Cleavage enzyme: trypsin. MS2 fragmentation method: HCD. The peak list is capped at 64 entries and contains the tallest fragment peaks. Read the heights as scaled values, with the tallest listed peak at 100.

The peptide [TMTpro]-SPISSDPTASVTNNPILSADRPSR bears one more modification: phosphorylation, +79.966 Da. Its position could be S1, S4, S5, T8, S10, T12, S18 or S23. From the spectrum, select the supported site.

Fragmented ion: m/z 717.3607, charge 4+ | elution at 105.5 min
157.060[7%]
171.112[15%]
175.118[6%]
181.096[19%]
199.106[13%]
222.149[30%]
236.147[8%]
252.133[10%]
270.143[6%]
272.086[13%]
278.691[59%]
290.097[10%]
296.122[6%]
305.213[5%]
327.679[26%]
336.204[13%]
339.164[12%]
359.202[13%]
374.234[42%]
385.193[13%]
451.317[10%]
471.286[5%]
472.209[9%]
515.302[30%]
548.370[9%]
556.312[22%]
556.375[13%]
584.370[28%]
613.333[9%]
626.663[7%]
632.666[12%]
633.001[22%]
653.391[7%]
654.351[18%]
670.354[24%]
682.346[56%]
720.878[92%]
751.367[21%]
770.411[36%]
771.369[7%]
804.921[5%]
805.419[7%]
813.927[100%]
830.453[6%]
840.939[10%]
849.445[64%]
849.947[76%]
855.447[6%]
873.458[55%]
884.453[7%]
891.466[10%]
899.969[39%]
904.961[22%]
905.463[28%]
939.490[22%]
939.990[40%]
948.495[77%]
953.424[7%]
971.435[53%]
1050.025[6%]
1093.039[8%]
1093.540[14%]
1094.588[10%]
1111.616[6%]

The residue carrying it is S1: [TMTpro]-S[Phospho]PISSDPTASVTNNPILSADRPSR. The signal assigned to b_1 at 472.209, b_3 at 682.346 and y_21++ at 1093.039 is compatible with S1 and not with S4. When tested against b_1 at 472.209, b_3 at 682.346 and y_21++ at 1093.039, the placement at S1 holds and the placement at S5 does not. With the modification on S1 there is a fit to b_3 at 682.346, y_18++ at 948.495 and b_6 at 971.435; with it on T8 there is not.

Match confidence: 0.99
Marked peaks:
- 171.112: PT-CO internal
- 175.118: y_1
- 181.096: PT-H2O internal
- 199.106: PT internal
- 252.133: PTA-H2O internal
- 270.143: PTA internal
- 272.086: SSD-H2O internal
- 290.097: SSD internal
- 305.213: whole tag
- 359.202: y_3
- 471.286: b_2-H3PO4
- 472.209: b_1
- 515.302: y_4
- 556.312: y_10++
- 584.370: b_3-H3PO4
- 613.333: y_11++
- 632.666: y_18+++
- 633.001: y_18+++ isotope
- 654.351: a_3
- 670.354: y_12++
- 682.346: b_3
- 720.878: y_13++
- 751.367: b_4-H2O
- 770.411: y_14++
- 771.369: y_7-NH3
- 804.921: y_15-H2O++
- 805.419: y_15-NH3++
- 813.927: y_15++
- 840.939: y_16-NH3++
- 849.445: y_16++
- 849.947: y_16++ isotope
- 873.458: b_6-H3PO4
- 884.453: y_8-NH3
- 899.969: y_17++
- 939.490: y_18-H2O++
- 939.990: y_18-NH3++
- 948.495: y_18++
- 953.424: b_6-H2O
- 971.435: b_6
- 1093.039: y_21++
- 1093.540: y_21++ isotope
- 1094.588: y_10-NH3
- 1111.616: y_10